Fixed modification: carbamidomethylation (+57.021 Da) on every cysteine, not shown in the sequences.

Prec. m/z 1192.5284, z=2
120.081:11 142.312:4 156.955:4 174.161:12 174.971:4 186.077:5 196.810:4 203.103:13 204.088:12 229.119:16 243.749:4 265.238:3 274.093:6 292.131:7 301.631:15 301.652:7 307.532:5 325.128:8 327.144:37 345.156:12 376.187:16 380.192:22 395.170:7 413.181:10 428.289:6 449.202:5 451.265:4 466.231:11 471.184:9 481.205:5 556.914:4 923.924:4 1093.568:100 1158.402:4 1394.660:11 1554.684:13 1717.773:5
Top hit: DLFYQYCDADPGSSGSGIYIR
Certainty: 90%
Modifications: only the fixed ones
Precursor mass error: -0.2 ppm
Share of listed intensity explained: 43%
Source protein: Inactive serine protease 35 (prss35.L, A0A1L8G9B6)
Residues: 338-358
Neutral mass: 2383.042 Da
Fragment assignments: immonium F (120.081); b2 (229.119); internal YQ (292.131); b3 (376.187); y3 (451.265); y11 (1093.568); y14 (1394.660); y15 (1554.684); y16 (1717.773)

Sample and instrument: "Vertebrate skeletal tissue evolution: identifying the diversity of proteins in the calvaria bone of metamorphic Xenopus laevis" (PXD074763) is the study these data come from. The biological material was derived from Xenopus laevis. The study characterises the protein composition of calvaria (frontoparietal) bone from metamorphic Xenopus laevis tadpoles, to compare variation between sister proteins produced by gene duplication. Bone matrix proteins were extracted sequentially with guanidine (E1) and then EDTA (E2) and analysed by shotgun proteomics. Recorded for this sample: material: calvaria bone (frontoparietal); time: stage NF60 (metamorphic tadpole). The digestion used trypsin. MS instrument: Q Exactive HF-X. Note that fragments of known charge are reported as if singly charged.